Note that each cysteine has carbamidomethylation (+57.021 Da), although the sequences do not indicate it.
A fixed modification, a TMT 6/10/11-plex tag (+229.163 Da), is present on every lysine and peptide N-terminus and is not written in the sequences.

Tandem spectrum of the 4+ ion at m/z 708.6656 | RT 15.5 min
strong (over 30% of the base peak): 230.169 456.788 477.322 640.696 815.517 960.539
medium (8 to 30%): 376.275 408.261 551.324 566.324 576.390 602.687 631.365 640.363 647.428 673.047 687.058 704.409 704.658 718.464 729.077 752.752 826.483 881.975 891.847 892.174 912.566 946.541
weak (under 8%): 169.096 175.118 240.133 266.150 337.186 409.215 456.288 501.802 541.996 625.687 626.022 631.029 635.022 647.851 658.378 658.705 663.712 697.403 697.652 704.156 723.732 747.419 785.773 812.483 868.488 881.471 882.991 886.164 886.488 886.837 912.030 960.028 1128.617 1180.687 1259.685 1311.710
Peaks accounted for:
376.275 → y1 +K
477.322 → y2 +T
576.390 → y3 +V
647.428 → y4 +A
718.464 → y5 +A
815.517 → y6 +P
408.261 → y6++
912.566 → y7 +P
456.788 → y7++
1180.687 → y10 +PGN
501.802 → b5++
566.324 → b6++ +E
647.851 → b7++ +Y
826.483 → b8++ +K
551.324 → b8+++
602.687 → b10+++ +PG
960.539 → b11++ +N
640.696 → b11+++
673.047 → b12+++ +P
729.077 → b14+++ +PA
752.752 → b15+++ +A
785.773 → b16+++ +V
704.156 → precursor-H2O++++
704.409 → precursor-NH3++++
169.096 → int. PA
240.133 → int. PAA
266.150 → int. PPA
337.186 → int. PPAA
747.419 → int. EYKP
230.169 → cleaved tag
704.658 → precursor-NH3++++ M+1
Call: EKTGQEYKPGNPPAAVTK
Estimated confidence: firm, 99%
PTMs: only the fixed ones; Formula: C116[13C]16H215N27[15N]4O36; Precursor error: -1.1 ppm; Intensity explained: 74%; Cleavages seen: 12 of 17; Stretches of unproven order: E1-Q5, P9-G10

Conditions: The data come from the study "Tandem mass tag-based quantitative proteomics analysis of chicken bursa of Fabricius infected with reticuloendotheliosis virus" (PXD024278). Material from Gallus gallus was analysed. Bursa ground in liquid nitrogen, TCA/acetone precipitation, SDS lysis, trypsin digestion, TMT labelling and pooling, high-pH reversed-phase fractionation into 6 fractions; nanoLC (EASY-nLC 1000) Q Exactive Plus DDA. The sample: strain: specific-pathogen-free chicken; material: bursa of Fabricius; fraction: 5. Enzymatic digestion was performed using trypsin. The spectra come from Q Exactive Plus, and fragmentation was by HCD.